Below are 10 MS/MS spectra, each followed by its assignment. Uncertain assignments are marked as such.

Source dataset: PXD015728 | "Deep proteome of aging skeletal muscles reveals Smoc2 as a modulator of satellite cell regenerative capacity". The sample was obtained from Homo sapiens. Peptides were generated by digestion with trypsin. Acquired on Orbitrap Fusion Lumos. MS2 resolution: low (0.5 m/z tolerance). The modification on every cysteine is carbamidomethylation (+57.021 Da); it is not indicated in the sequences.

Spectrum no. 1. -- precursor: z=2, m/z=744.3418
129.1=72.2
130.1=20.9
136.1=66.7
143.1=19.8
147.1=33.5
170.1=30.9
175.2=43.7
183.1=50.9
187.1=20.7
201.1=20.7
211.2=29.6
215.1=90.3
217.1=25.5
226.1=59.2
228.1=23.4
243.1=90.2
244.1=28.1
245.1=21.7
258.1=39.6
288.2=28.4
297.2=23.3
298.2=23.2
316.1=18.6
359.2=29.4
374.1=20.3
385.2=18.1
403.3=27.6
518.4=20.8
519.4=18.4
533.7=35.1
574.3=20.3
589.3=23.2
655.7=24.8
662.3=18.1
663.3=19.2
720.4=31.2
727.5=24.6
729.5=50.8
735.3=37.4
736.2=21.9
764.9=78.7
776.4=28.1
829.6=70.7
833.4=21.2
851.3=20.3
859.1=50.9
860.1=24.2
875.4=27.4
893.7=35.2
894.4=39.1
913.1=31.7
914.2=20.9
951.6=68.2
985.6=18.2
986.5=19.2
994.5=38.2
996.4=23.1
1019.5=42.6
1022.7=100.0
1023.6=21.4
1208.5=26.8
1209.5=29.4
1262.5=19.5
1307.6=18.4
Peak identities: 175.2 [y1] | 288.2 [y2] | 385.2 [y3-H2O] | 403.3 [y3] | 518.4 [y4] | 662.3 [y6] | 735.3 [precursor-H2O++] | 776.4 [y7] | 875.4 [y8] | 986.5 [y9-NH3] | 1307.6 [y12-NH3]
Ranking:
#1 YSSFQVNGSDDIR, probability 0.90
Organism: Homo sapiens

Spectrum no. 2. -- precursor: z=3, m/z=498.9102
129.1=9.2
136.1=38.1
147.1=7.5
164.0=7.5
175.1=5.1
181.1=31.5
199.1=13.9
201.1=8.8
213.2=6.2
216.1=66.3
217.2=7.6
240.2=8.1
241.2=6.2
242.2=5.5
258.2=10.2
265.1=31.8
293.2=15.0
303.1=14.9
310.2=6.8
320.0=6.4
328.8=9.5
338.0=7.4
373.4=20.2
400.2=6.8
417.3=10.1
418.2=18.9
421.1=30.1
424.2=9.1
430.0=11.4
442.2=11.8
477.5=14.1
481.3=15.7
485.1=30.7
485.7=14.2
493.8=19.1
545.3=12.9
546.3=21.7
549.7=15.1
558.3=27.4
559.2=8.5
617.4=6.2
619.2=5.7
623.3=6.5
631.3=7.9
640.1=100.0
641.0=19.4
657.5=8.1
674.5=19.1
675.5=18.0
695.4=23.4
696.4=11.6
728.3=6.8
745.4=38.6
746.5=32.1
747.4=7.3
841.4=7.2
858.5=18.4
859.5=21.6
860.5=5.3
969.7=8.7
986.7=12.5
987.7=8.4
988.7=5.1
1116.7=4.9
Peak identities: 129.1 [y1-H2O] | 136.1 [Y immonium] | 147.1 [y1] | 485.1 [y8++] | 549.7 [y9++] | 631.3 [y10++] | 674.5 [y11++]
Ranking:
#1 FSYESELFPTFK, probability 0.75

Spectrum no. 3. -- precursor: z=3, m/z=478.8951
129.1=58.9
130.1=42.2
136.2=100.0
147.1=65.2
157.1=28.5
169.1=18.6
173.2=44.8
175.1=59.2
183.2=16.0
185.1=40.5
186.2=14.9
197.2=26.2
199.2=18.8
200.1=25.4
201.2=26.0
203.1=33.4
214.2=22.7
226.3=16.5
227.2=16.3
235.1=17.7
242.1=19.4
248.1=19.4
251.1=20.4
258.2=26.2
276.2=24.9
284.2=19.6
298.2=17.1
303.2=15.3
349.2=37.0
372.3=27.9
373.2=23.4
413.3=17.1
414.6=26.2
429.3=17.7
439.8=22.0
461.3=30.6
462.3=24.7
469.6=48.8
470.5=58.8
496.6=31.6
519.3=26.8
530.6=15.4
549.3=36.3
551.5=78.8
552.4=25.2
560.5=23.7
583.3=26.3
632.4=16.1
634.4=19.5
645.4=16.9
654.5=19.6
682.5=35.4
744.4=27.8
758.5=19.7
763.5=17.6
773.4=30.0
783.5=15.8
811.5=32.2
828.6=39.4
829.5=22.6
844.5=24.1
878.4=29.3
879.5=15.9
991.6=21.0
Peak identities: 129.1 [y1-H2O] | 147.1 [y1] | 175.1 [a2] | 185.1 [b2-H2O] | 203.1 [b2] | 298.2 [b3-H2O] | 303.2 [y2] | 439.8 [y7++] | 496.6 [y8++] | 519.3 [y4] | 560.5 [y9++] | 634.4 [y5] | 763.5 [y6] | 878.4 [y7] | 879.5 [y7 M+1] | 991.6 [y8]
Ranking:
#1 DSIQLDEDSERK, probability 0.99
Organism: Homo sapiens

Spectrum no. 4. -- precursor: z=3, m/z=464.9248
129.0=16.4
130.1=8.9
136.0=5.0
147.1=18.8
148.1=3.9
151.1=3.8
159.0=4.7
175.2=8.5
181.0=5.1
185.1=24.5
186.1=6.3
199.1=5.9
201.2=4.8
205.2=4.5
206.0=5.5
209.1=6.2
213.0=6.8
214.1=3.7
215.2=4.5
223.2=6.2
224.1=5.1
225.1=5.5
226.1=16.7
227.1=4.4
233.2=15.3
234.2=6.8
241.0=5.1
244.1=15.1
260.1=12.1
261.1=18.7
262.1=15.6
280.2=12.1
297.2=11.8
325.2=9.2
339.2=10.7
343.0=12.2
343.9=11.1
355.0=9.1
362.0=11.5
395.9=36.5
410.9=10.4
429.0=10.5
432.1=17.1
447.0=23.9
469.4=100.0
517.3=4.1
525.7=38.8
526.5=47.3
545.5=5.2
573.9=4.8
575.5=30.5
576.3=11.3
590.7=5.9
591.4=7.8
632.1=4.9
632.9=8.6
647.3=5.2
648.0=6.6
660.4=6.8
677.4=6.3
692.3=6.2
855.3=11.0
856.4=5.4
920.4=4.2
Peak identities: 175.2 [y1] | 226.1 [b2-H2O] | 244.1 [b2] | 325.2 [b3-H2O] | 339.2 [y6++] | 343.0 [b3] | 395.9 [y7++] | 432.1 [y3] | 469.4 [y8++] | 525.7 [y9++] | 575.5 [y10++] | 576.3 [y5] | 677.4 [y6]
Ranking:
#1 ENVLFLTSGTRR, probability 0.99
Organism: Homo sapiens

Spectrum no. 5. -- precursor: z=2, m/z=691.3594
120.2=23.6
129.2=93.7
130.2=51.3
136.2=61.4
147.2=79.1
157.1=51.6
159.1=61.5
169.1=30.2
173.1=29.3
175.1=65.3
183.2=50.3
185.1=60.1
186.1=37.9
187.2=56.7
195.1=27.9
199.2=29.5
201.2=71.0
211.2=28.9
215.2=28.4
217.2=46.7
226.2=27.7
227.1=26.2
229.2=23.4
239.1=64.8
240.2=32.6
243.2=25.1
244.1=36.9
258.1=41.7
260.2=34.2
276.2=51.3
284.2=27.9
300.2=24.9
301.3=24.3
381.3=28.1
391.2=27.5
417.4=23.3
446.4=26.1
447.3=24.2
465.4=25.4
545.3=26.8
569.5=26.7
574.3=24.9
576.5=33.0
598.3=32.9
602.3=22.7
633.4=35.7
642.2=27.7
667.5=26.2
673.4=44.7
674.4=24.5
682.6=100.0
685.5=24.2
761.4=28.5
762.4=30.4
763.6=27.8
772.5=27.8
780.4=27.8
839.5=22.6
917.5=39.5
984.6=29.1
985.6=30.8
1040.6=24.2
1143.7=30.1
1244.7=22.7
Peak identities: 120.2 [F immonium] | 129.2 [y1-H2O] | 147.2 [y1] | 211.2 [a2] | 239.1 [b2] | 276.2 [y2] | 391.2 [y3] | 465.4 [b4] | 602.3 [b5] | 633.4 [y5] | 682.6 [precursor-H2O++] | 780.4 [y6] | 917.5 [y7] | 1143.7 [y9] | 1244.7 [y10]
Ranking:
#1 HTLLHFLEDEK, probability 0.99
Organism: Homo sapiens

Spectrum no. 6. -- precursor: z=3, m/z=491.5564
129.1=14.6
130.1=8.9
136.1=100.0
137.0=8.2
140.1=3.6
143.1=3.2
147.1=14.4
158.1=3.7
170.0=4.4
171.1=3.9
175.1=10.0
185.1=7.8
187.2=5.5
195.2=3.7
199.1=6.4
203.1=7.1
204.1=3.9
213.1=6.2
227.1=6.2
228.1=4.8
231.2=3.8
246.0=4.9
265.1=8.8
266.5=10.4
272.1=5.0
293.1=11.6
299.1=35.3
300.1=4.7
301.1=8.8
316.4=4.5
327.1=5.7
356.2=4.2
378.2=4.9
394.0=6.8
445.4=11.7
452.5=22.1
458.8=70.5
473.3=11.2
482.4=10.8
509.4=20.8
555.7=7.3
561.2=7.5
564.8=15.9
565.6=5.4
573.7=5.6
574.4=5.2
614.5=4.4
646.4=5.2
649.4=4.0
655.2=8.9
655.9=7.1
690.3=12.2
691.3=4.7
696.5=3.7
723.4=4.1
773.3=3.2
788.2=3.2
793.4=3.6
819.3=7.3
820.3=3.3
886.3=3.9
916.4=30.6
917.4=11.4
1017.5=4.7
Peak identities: 129.1 [y1-H2O] | 136.1 [Y immonium] | 147.1 [y1] | 299.1 [a2] | 327.1 [b2] | 458.8 [y7++] | 509.4 [y8++] | 561.2 [y4] | 564.8 [y9-H2O++] | 573.7 [y9++] | 690.3 [y5] | 691.3 [y5 M+1] | 819.3 [y6] | 820.3 [y6 M+1] | 916.4 [y7] | 917.4 [y7 M+1] | 1017.5 [y8]
Ranking:
#1 YYETPEEEREK, probability 0.99
Organism: Homo sapiens

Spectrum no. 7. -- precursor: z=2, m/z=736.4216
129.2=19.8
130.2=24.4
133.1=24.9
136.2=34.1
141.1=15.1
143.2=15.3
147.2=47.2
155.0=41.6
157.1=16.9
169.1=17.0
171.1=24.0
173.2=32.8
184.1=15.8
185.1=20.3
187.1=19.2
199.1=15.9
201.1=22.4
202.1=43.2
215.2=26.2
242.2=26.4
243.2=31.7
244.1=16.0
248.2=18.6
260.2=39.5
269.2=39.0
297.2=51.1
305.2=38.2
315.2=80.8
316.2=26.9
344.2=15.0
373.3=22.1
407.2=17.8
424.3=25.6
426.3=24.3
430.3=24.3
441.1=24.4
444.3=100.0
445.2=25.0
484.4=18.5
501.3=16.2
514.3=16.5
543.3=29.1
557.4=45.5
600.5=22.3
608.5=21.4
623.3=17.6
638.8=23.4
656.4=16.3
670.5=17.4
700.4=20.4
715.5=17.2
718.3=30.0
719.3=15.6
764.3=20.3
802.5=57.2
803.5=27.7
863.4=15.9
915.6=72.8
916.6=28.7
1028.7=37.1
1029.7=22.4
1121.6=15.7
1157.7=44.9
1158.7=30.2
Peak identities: 129.2 [y1-H2O] | 130.2 [y1-NH3] | 147.2 [y1] | 242.2 [y2-H2O] | 260.2 [y2] | 373.3 [y3] | 426.3 [y4-H2O] | 444.3 [y4] | 543.3 [y5] | 1028.7 [b9] | 1029.7 [b9 M+1]
Ranking:
#1 EDSILDQKVALLK, probability 0.99
Organism: Homo sapiens

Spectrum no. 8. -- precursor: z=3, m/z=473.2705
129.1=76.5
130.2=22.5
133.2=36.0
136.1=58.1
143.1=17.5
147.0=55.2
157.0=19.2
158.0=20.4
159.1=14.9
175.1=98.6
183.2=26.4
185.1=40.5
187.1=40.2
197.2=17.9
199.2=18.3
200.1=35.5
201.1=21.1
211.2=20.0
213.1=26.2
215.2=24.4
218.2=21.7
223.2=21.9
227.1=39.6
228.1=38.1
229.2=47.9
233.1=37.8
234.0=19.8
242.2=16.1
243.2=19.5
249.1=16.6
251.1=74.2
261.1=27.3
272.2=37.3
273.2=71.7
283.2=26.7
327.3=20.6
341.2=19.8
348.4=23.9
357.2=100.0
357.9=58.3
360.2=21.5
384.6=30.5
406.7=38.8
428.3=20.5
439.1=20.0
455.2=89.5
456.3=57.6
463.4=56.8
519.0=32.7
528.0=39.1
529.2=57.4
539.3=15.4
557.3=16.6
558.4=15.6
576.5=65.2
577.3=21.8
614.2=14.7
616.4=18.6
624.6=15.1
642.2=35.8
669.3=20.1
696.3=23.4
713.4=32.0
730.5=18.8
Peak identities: no assignments
Ranking: not identified

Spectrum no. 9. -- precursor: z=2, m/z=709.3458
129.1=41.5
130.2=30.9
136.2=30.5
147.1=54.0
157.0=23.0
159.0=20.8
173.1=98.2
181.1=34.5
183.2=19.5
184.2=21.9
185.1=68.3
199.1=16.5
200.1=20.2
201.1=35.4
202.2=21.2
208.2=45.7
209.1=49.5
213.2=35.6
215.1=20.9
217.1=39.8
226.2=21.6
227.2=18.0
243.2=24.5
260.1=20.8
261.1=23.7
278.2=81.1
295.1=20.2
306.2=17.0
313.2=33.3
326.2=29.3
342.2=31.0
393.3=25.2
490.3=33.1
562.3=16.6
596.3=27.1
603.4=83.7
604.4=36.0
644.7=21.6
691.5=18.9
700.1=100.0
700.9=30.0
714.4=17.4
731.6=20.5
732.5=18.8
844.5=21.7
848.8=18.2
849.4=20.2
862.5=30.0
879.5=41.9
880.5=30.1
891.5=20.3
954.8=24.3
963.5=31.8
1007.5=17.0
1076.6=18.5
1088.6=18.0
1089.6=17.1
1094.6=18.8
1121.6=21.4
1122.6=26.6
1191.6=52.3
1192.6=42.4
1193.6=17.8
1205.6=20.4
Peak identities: 129.1 [y1-H2O] | 147.1 [y1] | 208.2 [b2-H2O] | 209.1 [b2-NH3] | 226.2 [b2] | 260.1 [y2-H2O] | 278.2 [y2] | 295.1 [a3] | 306.2 [b3-NH3] | 393.3 [y3 or b4-NH3] | 596.3 [y10++] | 603.4 [y5] | 604.4 [y5 M+1] | 700.1 [precursor-H2O++] | 714.4 [y6-H2O] | 879.5 [y7] | 880.5 [y7 M+1] | 1007.5 [y8] | 1094.6 [y9] | 1121.6 [b10-H2O] | 1122.6 [b10-NH3] | 1191.6 [y10] | 1192.6 [y10 M+1]
Ranking:
#1 QPPSQFEPLDMK isolated at M+1, probability 0.90

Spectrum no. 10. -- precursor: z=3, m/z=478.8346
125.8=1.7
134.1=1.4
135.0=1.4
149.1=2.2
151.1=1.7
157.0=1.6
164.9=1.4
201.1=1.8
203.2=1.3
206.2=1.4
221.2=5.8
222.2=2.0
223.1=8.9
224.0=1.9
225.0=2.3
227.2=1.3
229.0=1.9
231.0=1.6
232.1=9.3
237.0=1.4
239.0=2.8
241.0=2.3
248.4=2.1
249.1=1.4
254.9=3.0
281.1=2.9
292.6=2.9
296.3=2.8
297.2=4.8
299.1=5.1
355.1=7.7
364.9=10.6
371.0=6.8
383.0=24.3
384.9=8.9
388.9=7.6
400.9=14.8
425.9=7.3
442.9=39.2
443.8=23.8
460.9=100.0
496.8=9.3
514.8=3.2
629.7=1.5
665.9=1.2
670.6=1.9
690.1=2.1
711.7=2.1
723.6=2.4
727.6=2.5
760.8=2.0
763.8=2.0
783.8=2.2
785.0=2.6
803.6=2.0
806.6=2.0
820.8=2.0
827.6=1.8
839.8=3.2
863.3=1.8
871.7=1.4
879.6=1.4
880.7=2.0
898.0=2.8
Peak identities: no assignments
Ranking: no reliable match